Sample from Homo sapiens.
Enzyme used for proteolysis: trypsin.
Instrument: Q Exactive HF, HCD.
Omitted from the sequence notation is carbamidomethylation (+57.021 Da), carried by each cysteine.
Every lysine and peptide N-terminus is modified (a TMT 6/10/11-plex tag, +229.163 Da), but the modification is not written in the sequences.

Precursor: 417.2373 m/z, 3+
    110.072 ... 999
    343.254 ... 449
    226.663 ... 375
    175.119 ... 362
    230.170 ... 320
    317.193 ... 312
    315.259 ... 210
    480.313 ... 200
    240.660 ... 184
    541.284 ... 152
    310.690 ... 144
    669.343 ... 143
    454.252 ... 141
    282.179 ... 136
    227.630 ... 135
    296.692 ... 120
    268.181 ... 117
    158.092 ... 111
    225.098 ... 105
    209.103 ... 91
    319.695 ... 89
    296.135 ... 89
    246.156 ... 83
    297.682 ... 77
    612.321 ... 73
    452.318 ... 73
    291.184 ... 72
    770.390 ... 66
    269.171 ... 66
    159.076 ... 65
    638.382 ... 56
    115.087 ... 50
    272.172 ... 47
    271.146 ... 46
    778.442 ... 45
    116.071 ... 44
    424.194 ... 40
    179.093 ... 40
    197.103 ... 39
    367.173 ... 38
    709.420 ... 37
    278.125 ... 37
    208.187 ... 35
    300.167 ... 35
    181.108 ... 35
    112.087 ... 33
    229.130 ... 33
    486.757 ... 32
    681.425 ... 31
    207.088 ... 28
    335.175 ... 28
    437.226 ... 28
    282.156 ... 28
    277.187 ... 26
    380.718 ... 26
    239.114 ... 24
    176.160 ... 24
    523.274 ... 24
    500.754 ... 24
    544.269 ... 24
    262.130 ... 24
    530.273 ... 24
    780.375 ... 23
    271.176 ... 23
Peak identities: 175.119 -> y1; 246.156 -> y2; 317.193 -> y3; 454.252 -> y4; 227.630 -> y4(2+); 541.284 -> y5; 271.146 -> y5(2+); 612.321 -> y6; 669.343 -> y7; 335.175 -> y7(2+); 770.390 -> y8; 343.254 -> b1; 480.313 -> b2; 240.660 -> b2(2+); 291.184 -> b3(2+); 638.382 -> b4; 319.695 -> b4(2+); 709.420 -> b5; 158.092 -> y1-NH3; 229.130 -> y2-NH3; 300.167 -> y3-NH3; 437.226 -> y4-NH3; 523.274 -> y5-H2O; 282.179 -> b3-H2O(2+); 310.690 -> b4-H2O(2+); 778.442 -> b6-H2O; 315.259 -> a1; 452.318 -> a2; 681.425 -> a5; 159.076 -> internal TG; 181.108 -> internal HA-CO; 197.103 -> internal SH-CO; 207.088 -> internal SH-H2O; 209.103 -> internal HA; 225.098 -> internal SH; 239.114 -> internal HT; 278.125 -> internal HTG-H2O; 296.135 -> internal HTG; 367.173 -> internal HTGA; 110.072 -> imm H; 112.087 -> imm R-NH3; 230.170 -> intact tag
ID: LHTGASHAAR
Est. probability: 0.99
Mods: only the fixed ones; Elemental formula: C50[13C]4H89N18[15N]O15; Theoretical neutral mass: 1248.6890 Da; Precursor mass error: +0.8 ppm; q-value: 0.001; Protein's organism: Homo sapiens; Order not shown by the fragments: none